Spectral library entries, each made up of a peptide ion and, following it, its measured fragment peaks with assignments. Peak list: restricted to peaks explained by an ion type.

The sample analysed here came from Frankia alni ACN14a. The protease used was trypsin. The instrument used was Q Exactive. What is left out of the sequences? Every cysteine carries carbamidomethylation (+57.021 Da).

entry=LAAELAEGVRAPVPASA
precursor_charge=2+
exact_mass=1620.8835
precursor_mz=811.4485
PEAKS
115.087 30 int. AA-CO,
141.102 262 int. AP-CO,
143.081 76 int. AA,
157.134 122 a(2),
159.077 111 y(2)-H2O,
169.097 607 int. AP,
169.133 28 int. PV-CO,
177.087 196 y(2),
185.129 380 b(2),
197.128 40 int. PV,
215.139 39 int. EL-CO,
230.113 34 y(3)-H2O,
238.118 26 int. PAS-H2O,
243.134 51 int. EL,
248.124 72 y(3),
256.129 229 int. PAS,
256.165 251 b(3),
268.166 28 int. APV,
272.124 174 int. AAE,
314.171 216 int. AEL,
327.166 194 y(4)-H2O,
345.177 1000 y(4),
357.214 125 a(4),
367.196 49 b(4)-H2O,
385.208 404 b(4),
470.299 83 a(5),
480.282 40 b(5)-H2O,
498.293 102 b(5),
505.785 27 b(10)^2,
506.286 32 b(10)^2 13C,
541.299 91 y(6),
569.328 54 b(6),
612.331 56 y(7),
698.371 32 b(7),
755.389 29 b(8),
768.436 346 y(8),
854.460 24 b(9),
867.506 117 y(9),
924.527 551 y(10),
1010.564 149 b(10),
1035.563 77 y(11)-H2O,
1053.573 553 y(11),
1081.599 126 b(11),
1124.606 753 y(12),
1237.690 307 y(13),
1249.728 639 a(13),
1277.723 982 b(13),
1366.735 89 y(14),
1437.757 61 y(15),
1445.799 31 b(15)
Conf.: firm, 99%

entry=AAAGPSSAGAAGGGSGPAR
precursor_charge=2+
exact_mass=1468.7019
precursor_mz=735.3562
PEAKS
115.087 116 a(2),
143.082 190 b(2),
155.081 67 int. GP,
157.098 35 int. PS-CO,
167.082 33 int. PS-H2O,
175.120 212 y(1),
185.093 50 int. PS,
200.103 57 int. AAG,
214.119 136 b(3),
242.115 51 int. GPS,
271.140 139 b(4),
297.156 34 int. AAGP,
343.213 40 y(3),
400.231 35 y(4),
471.218 36 int. PSSAGA,
524.247 67 b(7)-H2O,
542.263 46 b(7),
591.287 66 y(15)-H2O^2,
600.291 302 y(15)^2,
628.797 113 y(16)^2,
658.324 502 y(8),
664.318 43 y(17)^2,
670.313 37 b(9),
729.366 520 y(9),
800.405 243 y(10),
857.425 1000 y(11),
928.459 600 y(12),
1015.491 393 y(13),
1102.527 131 y(14),
1199.583 285 y(15),
1256.609 40 y(16)
Conf.: firm, 99%

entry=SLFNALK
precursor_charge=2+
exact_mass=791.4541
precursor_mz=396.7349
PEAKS
60.045 31 a(1),
84.081 29 immonium K-NH3,
86.097 356 immonium L/I,
87.056 40 immonium N,
120.081 141 immonium F,
129.102 57 y(1)-H2O,
130.087 30 y(1)-NH3,
147.113 62 y(1),
157.134 70 int. AL-CO,
173.129 1000 a(2),
185.128 11 int. AL,
186.088 20 int. NA,
201.124 116 b(2),
260.197 57 y(2),
262.118 98 int. FN,
299.172 10 int. NAL,
331.233 62 y(3),
333.156 213 int. FNA,
445.277 59 y(4),
592.346 224 y(5)
Conf.: firm, 99%

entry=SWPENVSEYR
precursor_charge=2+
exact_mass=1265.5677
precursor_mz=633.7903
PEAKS
102.056 53 immonium E,
112.087 42 immonium R-NH3,
136.076 98 immonium Y,
158.092 39 y(1)-NH3,
159.092 44 immonium W,
159.113 35 int. VS-CO,
175.119 317 y(1),
187.107 32 int. VS,
199.108 292 int. PE-CO,
227.103 273 int. PE,
246.124 601 a(2),
274.118 368 b(2),
338.182 192 y(2),
341.145 154 int. PEN,
440.214 84 int. PENV,
467.227 37 y(3),
488.229 63 y(8)-H2O^2,
488.723 89 y(8)-NH3^2,
497.236 591 y(8)^2,
554.256 250 y(4),
653.325 96 y(5),
767.368 455 y(6),
879.387 22 y(7)-NH3,
896.411 289 y(7),
976.445 45 y(8)-NH3,
993.463 1000 y(8)
Conf.: firm, 99%